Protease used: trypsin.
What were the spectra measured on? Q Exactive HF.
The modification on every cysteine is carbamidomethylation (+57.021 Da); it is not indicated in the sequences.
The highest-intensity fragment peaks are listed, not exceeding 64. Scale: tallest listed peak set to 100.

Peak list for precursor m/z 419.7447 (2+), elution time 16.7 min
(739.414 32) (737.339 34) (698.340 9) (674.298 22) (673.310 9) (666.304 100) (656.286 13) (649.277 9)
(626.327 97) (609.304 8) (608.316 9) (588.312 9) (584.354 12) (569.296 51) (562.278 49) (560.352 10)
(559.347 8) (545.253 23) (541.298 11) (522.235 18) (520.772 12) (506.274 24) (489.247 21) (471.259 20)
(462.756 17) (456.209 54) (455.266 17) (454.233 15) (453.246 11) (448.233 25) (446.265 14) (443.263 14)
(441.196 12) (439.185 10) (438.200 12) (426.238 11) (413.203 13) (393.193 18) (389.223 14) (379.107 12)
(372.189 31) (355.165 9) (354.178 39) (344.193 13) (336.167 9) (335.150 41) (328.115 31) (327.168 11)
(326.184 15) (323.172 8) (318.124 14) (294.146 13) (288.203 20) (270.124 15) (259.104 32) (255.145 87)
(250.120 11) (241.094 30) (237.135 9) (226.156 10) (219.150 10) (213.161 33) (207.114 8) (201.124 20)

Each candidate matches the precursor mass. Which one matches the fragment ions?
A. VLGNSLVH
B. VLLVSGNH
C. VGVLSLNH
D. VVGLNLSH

A

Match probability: 0.99
Peaks accounted for:
* 255.145 = y2
* 455.266 = y4
* 626.327 = y6
* 739.414 = y7
* 213.161 = b2
* 471.259 = b5
* 237.135 = y2-H2O
* 608.316 = y6-H2O
* 609.304 = y6-NH3
* 453.246 = b5-H2O
* 454.233 = b5-NH3
* 443.263 = a5
* 241.094 = internal-GNS-H2O
* 259.104 = internal-GNS
* 372.189 = internal-LGNS